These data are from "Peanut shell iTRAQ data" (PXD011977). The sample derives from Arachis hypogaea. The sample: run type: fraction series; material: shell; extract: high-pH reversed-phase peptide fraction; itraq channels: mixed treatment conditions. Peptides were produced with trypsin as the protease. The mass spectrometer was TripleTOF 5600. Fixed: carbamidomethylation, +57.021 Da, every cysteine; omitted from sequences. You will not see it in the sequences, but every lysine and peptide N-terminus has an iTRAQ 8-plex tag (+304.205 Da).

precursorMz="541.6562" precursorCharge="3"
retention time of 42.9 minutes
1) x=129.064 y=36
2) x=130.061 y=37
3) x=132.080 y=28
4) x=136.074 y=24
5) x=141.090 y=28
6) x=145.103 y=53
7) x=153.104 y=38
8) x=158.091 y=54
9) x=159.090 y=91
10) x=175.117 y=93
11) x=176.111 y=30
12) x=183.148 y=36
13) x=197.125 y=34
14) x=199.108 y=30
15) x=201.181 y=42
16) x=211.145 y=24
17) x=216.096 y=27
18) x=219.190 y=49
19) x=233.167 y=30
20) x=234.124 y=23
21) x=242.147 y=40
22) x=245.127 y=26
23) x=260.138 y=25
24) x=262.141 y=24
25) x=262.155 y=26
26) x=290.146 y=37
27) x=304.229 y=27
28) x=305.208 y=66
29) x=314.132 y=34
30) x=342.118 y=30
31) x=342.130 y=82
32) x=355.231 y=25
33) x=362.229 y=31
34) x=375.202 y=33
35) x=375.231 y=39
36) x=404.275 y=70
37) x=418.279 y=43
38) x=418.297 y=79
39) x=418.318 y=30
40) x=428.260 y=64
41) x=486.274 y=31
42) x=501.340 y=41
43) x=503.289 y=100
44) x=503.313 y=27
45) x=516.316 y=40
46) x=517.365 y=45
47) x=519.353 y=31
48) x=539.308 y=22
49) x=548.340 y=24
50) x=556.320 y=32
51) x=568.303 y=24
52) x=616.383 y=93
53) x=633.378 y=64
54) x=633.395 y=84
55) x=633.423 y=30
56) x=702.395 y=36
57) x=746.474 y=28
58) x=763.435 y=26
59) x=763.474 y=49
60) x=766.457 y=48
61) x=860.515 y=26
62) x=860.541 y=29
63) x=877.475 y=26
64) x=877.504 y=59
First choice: LTNLNFLQISR 99%
PTMs: only the fixed ones; Formula: C66[13C]7H123N20[15N]O20; Precursor error: +0.6 ppm; Intensity explained: 32%; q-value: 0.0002; Protein's organism: Arachis hypogaea; Measured neutral mass: 1621.947 Da; Order not shown by the fragments: none
Peak annotations: y1 at 175.117 | y2 at 262.155 | y3 at 375.231 | y4 at 503.289 | y5 at 616.383 | y6 at 763.435 | y7 at 877.475 | b1 at 418.297 | b2 at 519.353 | b3 at 633.395 | b4 at 746.474 | b5 at 860.515 | y1-NH3 at 158.091 | y2-NH3 at 245.127 | y4-NH3 at 486.274 | b2-H2O at 501.340 | internal-LQI at 355.231 | internal-LNF at 375.202